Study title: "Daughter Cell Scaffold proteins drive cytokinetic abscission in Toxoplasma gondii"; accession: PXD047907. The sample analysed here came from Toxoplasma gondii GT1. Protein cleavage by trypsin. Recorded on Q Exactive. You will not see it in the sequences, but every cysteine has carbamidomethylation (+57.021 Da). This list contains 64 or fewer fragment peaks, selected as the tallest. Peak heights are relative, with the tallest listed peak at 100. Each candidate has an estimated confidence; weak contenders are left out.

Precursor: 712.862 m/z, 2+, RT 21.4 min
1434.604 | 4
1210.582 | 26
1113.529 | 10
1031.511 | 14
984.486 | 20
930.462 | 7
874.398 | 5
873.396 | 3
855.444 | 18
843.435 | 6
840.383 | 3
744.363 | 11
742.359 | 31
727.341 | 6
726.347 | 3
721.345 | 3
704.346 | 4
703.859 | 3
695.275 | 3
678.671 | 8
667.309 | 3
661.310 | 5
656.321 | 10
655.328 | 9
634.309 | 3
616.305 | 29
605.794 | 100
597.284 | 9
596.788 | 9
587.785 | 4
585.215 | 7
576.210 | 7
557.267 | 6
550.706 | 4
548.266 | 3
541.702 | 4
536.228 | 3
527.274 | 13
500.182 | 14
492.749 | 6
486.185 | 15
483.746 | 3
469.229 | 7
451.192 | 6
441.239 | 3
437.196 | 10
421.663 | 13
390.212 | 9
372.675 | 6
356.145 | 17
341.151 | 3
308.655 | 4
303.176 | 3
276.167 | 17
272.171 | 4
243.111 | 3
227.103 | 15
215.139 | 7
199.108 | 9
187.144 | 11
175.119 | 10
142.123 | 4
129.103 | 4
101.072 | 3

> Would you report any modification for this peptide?
No.

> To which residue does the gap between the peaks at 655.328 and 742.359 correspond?
Difference 87.031, in line with serine (S) (residue mass 87.032).

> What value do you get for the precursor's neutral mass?
A neutral mass of 1423.709 Da follows from (m/z − 1.00728) × 2.

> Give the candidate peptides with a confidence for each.
* LTPEELSQHSQR - confident

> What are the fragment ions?
y10²⁺ at 605.794 | y6 at 742.359 | y10 at 1210.582 | y8 at 984.486 | y7 at 855.444 | int. PEE at 356.145 | int. PE at 227.103 | y4 at 527.274 | a2 at 187.144 | y11²⁺ at 656.321 | y9 at 1113.529 | y1 at 175.119 | y3 at 390.212 | y10-NH3²⁺ at 597.284 | y5 at 655.328 | int. TP at 199.108 | y10-H2O²⁺ at 596.788 | b2 at 215.139 | int. PEEL at 469.229 | y8²⁺ at 492.749 | y9²⁺ at 557.267 | precursor-NH3²⁺ at 704.346 | imm(Q) at 101.072 | y9-H2O²⁺ at 548.266 | b4 at 441.239 | y8-H2O²⁺ at 483.746 | y2 at 303.176 | precursor-H2O²⁺ at 703.859

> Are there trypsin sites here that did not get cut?
Missed sites: 0.